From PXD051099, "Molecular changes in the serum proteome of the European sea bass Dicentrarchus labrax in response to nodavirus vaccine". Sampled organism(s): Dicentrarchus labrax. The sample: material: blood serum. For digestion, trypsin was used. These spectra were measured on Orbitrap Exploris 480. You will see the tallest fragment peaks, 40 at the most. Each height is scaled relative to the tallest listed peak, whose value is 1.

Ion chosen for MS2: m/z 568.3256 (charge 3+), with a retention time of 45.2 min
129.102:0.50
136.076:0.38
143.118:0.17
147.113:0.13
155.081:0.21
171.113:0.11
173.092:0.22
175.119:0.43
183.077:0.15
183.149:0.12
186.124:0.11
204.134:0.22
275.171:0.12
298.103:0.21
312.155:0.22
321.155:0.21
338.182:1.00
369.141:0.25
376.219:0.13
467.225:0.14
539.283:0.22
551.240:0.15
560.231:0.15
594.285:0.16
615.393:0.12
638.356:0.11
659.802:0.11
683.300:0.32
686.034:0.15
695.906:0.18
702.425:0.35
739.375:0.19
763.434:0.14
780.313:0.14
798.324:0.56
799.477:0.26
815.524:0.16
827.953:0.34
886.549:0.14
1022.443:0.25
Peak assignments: {"y1 +R": 175.119, "y5": 615.393, "y6 +S": 702.425, "y8 +AL": 886.549, "y12(2+)": 695.906, "Y immonium": 136.076}
Candidate: PSKPIMYALSNVVKR, 90%
Molecular formula: C77H131N21O20S
Calculated mass: 1701.9600 Da
Mass error: -2.9 ppm
Share of listed intensity explained: 17%
Bond coverage: 5 of 14
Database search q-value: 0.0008
Stretches of unproven order: P1-K3, P4-Y7, A8-L9, N11-K14